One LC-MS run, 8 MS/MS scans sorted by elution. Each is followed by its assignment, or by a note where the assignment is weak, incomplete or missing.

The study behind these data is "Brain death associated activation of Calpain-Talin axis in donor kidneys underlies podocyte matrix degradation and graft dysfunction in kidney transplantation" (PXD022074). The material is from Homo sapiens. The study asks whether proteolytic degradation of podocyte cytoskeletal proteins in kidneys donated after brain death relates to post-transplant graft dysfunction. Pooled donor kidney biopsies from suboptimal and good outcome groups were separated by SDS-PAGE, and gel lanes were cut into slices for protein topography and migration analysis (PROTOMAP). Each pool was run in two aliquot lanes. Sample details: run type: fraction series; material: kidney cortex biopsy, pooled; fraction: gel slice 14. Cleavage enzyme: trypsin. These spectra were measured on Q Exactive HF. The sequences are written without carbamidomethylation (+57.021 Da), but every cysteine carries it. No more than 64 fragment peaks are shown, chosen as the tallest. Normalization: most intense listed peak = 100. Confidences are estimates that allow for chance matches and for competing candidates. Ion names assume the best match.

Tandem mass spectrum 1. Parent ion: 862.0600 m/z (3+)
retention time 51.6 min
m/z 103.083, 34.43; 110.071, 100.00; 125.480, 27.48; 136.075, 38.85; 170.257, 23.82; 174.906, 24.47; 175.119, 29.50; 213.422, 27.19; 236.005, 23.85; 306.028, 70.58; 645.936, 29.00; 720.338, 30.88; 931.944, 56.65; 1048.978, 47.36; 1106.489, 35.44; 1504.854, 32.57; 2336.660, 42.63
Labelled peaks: imm H at 110.07, imm Y at 136.08, y1 at 175.12, y12^2 at 720.34, y15^2 at 931.94, y17^2 at 1048.98, y18^2 at 1106.49
Match: FSHDAYFYLGYQEQMRDSVAR picked at isotope +1, 90%
Calculated monoisotopic mass: 2582.1649 Da
Source protein: Tetratricopeptide repeat protein 38 (TTC38, Q5R3I4)
Protein positions: 147-167

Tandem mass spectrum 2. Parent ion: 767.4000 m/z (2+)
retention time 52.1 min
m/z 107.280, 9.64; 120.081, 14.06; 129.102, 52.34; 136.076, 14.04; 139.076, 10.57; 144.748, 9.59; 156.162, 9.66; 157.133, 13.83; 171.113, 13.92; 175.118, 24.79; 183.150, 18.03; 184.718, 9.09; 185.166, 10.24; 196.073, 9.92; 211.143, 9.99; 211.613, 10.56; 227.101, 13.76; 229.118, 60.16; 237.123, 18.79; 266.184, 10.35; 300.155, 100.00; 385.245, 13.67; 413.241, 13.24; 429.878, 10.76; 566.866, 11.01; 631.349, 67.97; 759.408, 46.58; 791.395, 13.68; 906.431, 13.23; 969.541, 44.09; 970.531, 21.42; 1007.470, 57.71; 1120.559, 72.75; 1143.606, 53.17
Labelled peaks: y1 at 175.12, b2 at 229.12, b3 at 300.16, a4 at 385.25, b4 at 413.24, y6 at 791.40, y7 at 906.43, y8 at 1007.47, y9 at 1120.56
Match: LDAILTDMEEKVR picked at isotope +1, 99%
Calculated monoisotopic mass: 1531.7916 Da
Source protein: 5-phosphohydroxy-L-lysine phospho-lyase (PHYKPL, Q8IUZ5)
Protein positions: 429-441

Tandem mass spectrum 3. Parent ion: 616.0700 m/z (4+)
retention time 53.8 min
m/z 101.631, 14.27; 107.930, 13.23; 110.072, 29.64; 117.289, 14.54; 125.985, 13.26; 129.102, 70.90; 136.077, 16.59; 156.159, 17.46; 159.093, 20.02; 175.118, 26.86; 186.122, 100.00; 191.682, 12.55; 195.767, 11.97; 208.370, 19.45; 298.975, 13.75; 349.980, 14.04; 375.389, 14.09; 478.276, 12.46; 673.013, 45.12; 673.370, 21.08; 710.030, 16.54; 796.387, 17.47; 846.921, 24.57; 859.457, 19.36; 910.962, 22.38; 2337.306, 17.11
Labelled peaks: imm H at 110.07, imm W at 159.09, y1 at 175.12, a2 at 186.12, y16^3 at 673.01, y5 at 673.37, y12^2 at 796.39, y13^2 at 846.92, y6 at 859.46, y14^2 at 910.96
Match: NVTEPVKTLEEHSHWVWNVR picked at isotope +1, 85% or something else, 15%
Calculated monoisotopic mass: 2459.2346 Da
Source protein: EARP and GARP complex-interacting protein 1 (EIPR1, Q53HC9)
Protein positions: 260-279

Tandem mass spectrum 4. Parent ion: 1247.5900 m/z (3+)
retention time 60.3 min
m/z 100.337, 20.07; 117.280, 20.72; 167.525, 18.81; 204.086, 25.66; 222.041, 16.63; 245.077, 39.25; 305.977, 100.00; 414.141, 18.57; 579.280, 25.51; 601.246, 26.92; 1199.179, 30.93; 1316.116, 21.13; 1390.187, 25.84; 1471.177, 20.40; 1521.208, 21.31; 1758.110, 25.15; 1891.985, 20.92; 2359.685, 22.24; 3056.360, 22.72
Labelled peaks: b2 at 245.08, b5 at 601.25, y23^2 at 1316.12, y25^2 at 1471.18
Match: DEVQEVVYFSAADHEPESKVECTYISIDQVPR picked at isotope +1, 60% or something else, 40%

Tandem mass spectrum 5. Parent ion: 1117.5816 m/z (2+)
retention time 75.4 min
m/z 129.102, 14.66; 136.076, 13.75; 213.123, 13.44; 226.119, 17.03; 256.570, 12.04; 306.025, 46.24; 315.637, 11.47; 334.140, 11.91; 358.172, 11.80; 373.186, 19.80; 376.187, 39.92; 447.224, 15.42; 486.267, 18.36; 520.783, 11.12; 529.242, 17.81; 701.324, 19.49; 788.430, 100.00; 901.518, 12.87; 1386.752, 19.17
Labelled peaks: y1-H2O at 129.10, imm Y at 136.08, b2 at 213.12, internal PQ at 226.12, b3-H2O at 358.17, internal PQF at 373.19, b3 at 376.19, b4 at 447.22, internal PQFI at 486.27, internal PSCIA at 529.24, b7-H2O at 701.32, y7 at 788.43, y8 at 901.52
Match: [+42.0106]-LGYAGNTEPQFIIPSCIAIK, 40% or something else, 60%

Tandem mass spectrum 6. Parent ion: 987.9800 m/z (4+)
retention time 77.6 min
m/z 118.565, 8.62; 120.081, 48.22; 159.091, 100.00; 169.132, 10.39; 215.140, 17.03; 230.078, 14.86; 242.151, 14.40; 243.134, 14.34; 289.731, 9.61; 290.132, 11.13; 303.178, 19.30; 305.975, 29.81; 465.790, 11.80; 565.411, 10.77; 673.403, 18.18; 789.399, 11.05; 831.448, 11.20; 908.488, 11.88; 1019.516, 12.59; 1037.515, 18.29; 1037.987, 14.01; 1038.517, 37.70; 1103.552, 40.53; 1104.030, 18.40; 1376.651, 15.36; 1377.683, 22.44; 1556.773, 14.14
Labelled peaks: imm F at 120.08, imm W at 159.09, a2 at 215.14, internal ND at 230.08, internal LQ at 242.15, b2 at 243.13, y3 at 303.18, y6 at 673.40, b8 at 908.49, b9-H2O at 1019.52, b9 at 1037.52, y18^2 at 1037.99, b9 M+1 at 1038.52, y10 at 1103.55
Match: IENISHLTELQEFWMNDNLLESWSDLDELKGAR picked at isotope +3, 25% or IENISHLTELQEFWMNDN[+0.9840]LLESWSDLDELKGAR picked at isotope +2, 15% or IENISHLTELQEFWMN[+0.9840]DNLLESWSDLDELKGAR picked at isotope +2, 15% or something else, 45%
The extra dalton could be deamidation or an isotope peak.

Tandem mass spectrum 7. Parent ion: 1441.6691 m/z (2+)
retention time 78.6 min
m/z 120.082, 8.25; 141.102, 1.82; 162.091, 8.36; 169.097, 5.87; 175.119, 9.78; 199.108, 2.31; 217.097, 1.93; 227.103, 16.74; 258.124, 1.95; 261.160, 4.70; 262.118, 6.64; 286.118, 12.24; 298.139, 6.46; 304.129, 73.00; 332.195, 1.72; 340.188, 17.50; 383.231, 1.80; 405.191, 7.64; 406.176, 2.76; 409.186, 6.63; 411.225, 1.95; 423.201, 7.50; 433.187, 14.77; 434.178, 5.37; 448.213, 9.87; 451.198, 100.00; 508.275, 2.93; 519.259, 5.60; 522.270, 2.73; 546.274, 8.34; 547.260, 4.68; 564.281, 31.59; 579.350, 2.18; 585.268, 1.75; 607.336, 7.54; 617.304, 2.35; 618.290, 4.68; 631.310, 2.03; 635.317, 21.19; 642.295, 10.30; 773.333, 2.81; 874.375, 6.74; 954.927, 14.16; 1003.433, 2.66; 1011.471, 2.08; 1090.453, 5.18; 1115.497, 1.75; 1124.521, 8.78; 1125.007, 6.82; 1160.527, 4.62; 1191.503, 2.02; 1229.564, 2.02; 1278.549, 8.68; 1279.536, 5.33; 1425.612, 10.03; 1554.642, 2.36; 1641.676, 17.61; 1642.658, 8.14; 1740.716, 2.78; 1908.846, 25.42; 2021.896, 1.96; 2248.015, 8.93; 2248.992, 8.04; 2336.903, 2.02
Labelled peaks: imm F at 120.08, internal AP-CO at 141.10, a1 at 162.09, internal AP at 169.10, y1 at 175.12, internal PE-CO at 199.11, internal PE at 227.10, internal FL at 261.16, internal NF at 262.12, b2-H2O at 286.12, internal APE at 298.14, b2 at 304.13, internal FLA at 332.20, internal PEL at 340.19, internal LAPE at 411.23, a3 at 423.20, b3-H2O at 433.19, b3-NH3 at 434.18, y4 at 448.21, b3 at 451.20, internal PELPA at 508.28, b4-H2O at 546.27, b4-NH3 at 547.26, b4 at 564.28, y5 at 585.27, b5-H2O at 617.30, b5-NH3 at 618.29, internal PAVSEF at 631.31, b5 at 635.32, y6 at 642.30, y7 at 773.33, y8 at 874.38, y18^2 at 954.93, y9 at 1003.43, y19^2 at 1011.47, y10 at 1090.45, y21-H2O^2 at 1115.50, y21^2 at 1124.52, y11 at 1191.50, y12 at 1278.55, y13 at 1425.61, y14 at 1554.64, y15 at 1641.68, y16 at 1740.72, y18 at 1908.85, y19 at 2021.90, y21 at 2248.02
Match: [+42.0106]-FNFLAPELPAVSEFSTSETMGHSADR, 80% or something else, 20%

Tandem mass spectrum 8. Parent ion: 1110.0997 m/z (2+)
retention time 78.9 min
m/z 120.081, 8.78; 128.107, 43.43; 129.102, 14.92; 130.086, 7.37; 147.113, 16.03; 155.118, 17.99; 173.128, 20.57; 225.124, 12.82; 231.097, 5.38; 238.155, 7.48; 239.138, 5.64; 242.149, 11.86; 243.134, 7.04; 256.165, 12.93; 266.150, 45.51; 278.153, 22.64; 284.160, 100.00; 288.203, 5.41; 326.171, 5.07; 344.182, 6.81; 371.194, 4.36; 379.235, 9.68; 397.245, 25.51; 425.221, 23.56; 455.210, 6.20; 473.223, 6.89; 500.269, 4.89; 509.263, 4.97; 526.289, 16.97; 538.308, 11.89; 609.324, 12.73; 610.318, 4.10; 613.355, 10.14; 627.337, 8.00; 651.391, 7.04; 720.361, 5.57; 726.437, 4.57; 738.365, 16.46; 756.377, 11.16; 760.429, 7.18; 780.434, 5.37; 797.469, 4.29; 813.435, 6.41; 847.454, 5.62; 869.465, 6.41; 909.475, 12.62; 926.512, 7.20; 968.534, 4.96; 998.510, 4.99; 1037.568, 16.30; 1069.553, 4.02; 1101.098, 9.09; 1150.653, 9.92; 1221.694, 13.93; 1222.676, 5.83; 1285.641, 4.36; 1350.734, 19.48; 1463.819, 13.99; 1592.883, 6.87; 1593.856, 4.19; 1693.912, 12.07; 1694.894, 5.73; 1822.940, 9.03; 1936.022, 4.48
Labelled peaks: imm F at 120.08, a1 at 128.11, y1-H2O at 129.10, y1-NH3 at 130.09, y1 at 147.11, internal LE-H2O at 225.12, internal ET at 231.10, internal QL at 242.15, internal LE at 243.13, a2 at 256.17, b2-H2O at 266.15, y2 at 278.15, b2 at 284.16, internal LET-H2O at 326.17, internal LET at 344.18, internal QLE at 371.19, b3-H2O at 379.24, b3 at 397.25, y3 at 425.22, internal LETE at 473.22, internal LKEE at 500.27, b4-NH3 at 509.26, b4 at 526.29, y4 at 538.31, b5-H2O at 609.32, b5 at 627.34, y5 at 651.39, b6-H2O at 738.37, b6 at 756.38, y6 at 780.43, y14^2 at 847.45, b7 at 869.47, y7 at 909.48, y16^2 at 968.53, b8 at 998.51, y8 at 1037.57, b9 at 1069.55, precursor-H2O^2 at 1101.10, y9 at 1150.65, y10 at 1221.69, y11 at 1350.73, y12 at 1463.82, y14 at 1693.91, y15 at 1822.94, y16 at 1936.02
Match: [+42.0106]-LQLETEIEALKEELLFMK, 80% or something else, 20%